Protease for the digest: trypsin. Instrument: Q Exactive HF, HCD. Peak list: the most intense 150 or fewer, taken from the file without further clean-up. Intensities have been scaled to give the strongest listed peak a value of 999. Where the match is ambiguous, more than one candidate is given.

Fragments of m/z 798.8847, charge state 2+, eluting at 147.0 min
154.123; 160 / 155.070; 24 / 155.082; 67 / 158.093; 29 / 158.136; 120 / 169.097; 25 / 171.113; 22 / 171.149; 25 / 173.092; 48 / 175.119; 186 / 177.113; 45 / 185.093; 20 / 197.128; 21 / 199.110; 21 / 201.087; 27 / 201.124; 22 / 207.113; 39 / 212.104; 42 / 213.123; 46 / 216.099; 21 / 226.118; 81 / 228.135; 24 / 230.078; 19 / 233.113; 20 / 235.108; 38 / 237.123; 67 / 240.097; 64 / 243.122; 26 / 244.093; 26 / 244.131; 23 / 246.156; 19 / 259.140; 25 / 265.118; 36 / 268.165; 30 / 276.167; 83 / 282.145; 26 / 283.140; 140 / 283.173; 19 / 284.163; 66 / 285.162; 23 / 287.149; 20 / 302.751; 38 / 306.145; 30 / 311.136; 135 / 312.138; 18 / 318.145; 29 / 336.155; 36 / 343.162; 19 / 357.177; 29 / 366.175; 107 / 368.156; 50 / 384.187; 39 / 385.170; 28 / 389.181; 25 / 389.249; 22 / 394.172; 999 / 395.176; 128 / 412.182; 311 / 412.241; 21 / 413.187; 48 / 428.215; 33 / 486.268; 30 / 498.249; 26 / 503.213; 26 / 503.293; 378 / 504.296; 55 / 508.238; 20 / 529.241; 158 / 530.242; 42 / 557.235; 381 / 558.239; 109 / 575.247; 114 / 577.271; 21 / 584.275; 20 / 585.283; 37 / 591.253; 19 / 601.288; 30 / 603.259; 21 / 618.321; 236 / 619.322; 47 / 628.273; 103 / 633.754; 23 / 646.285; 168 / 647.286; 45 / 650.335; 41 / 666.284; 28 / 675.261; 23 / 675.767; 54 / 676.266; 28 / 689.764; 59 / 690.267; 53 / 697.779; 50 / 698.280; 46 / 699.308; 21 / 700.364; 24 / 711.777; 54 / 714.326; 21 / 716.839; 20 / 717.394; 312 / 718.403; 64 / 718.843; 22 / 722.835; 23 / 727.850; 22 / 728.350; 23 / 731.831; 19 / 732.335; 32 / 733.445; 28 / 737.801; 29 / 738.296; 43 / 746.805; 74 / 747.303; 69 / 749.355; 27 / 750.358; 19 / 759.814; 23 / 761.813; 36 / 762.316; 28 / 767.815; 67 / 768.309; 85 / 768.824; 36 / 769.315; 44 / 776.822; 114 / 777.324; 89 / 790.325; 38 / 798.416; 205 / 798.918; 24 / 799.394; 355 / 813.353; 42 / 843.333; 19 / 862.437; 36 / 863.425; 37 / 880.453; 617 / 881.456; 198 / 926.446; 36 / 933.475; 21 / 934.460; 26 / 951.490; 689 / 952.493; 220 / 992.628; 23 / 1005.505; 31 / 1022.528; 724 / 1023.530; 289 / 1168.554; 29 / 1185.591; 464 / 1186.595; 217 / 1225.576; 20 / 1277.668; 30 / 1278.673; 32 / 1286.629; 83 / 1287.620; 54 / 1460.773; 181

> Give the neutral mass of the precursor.
1595.755 Da, calculated as (m/z − 1.00728) × 2.

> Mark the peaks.
175.119 = y1; 276.167 = y2; 389.249 = y3; 503.293 = y4; 618.321 = y5; 717.394 = y6; 880.453 = y7; 951.490 = y8; 1022.528 = y9; 1185.591 = y10; 1286.629 = y11; 240.097 = b3; 311.136 = b4; 412.182 = b5; 575.247 = b6; 646.285 = b7; 158.093 = y1-NH3; 259.140 = y2-NH3; 486.268 = y4-NH3; 700.364 = y6-NH3; 862.437 = y7-H2O; 863.425 = y7-NH3; 933.475 = y8-H2O; 934.460 = y8-NH3; 1005.505 = y9-NH3; 1168.554 = y10-NH3; 394.172 = b5-H2O; 557.235 = b6-H2O; 628.273 = b7-H2O; 699.308 = b8-H2O; 212.104 = a3; 283.140 = a4; 384.187 = a5; 155.082 = int AT-H2O; 173.092 = int AT; 207.113 = int YA-CO; 226.118 = int AAT-H2O; 228.135 = int NL; 230.078 = int DN; 235.108 = int YA; 237.123 = int TY-CO; 244.131 = int AAT; 265.118 = int TY; 306.145 = int YAA; 318.145 = int ATY-H2O; 336.155 = int ATY; 343.162 = int DNL; 312.138 = b4+i; 395.176 = b5-H2O+i; 413.187 = b5+i; 504.296 = y4+i; 558.239 = b6-H2O+i; 619.322 = y5+i; 647.286 = b7+i; 718.403 = y6+i; 881.456 = y7+i; 952.493 = y8+i; 1023.530 = y9+i; 1186.595 = y10+i

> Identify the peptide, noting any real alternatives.
1) [Gln->pyro-Glu]-QGAATYAAYVDNLTR, probability 99%

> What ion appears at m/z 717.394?
mz=717.394; ion=y6; description=the last 6 residues (VDNLTR), charge 1+